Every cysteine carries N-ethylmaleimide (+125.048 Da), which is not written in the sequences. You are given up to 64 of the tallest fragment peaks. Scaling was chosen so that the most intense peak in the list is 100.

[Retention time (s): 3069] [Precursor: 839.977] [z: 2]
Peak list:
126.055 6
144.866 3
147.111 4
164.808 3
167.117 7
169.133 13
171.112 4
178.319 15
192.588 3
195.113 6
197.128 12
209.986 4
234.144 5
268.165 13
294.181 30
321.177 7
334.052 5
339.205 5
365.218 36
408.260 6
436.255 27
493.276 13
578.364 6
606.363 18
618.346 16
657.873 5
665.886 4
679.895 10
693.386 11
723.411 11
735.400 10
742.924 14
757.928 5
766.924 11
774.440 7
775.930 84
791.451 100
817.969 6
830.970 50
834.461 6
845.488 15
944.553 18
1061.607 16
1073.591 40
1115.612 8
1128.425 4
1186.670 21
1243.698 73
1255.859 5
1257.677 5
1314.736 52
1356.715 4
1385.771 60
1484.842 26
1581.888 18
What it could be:
  PPVAAGIEVARPTVSSK (prob. 0.99)
Elemental formula: C74H127N21O23; Calculated mass: 1677.9414 Da; Intensity explained: 83%; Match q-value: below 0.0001
Matched peaks:
791.451	y16++
1243.698	y12
1385.771	y14
1314.736	y13
830.970	p-H2O++
1073.591	y10
365.218	b4
294.181	b3
436.255	b5
1484.842	y15
1186.670	y11
606.363	b7
944.553	y9
1581.888	y16
618.346	y6
1061.607	b11
845.488	y8
742.924	y15++
268.165	internal-PVA
493.276	b6
169.133	internal-PV-CO
197.128	internal-PV
723.411	b15++
766.924	b16++
693.386	y14++
679.895	b14++
735.400	b8
167.117	a2
774.440	y7
321.177	y3
408.260	a5
834.461	b9
578.364	a7
195.113	b2
234.144	y2
657.873	y13++
339.205	internal-PVAA
757.928	b16-H2O++
147.111	y1
171.112	internal-VA

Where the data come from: The study covers Yarrowia lipolytica and Rhodotorula toruloides. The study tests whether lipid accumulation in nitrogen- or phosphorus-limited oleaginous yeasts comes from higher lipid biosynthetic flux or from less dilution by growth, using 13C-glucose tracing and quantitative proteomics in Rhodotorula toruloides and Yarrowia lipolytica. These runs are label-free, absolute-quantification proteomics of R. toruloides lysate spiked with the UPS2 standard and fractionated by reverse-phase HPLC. Conditions of this sample: strain: IFO0880; material: cells; method: label-free data-dependent acquisition, Orbitrap Fusion Lumos. Proteins were cut into peptides with trypsin. The technique used to fragment the peptides was HCD.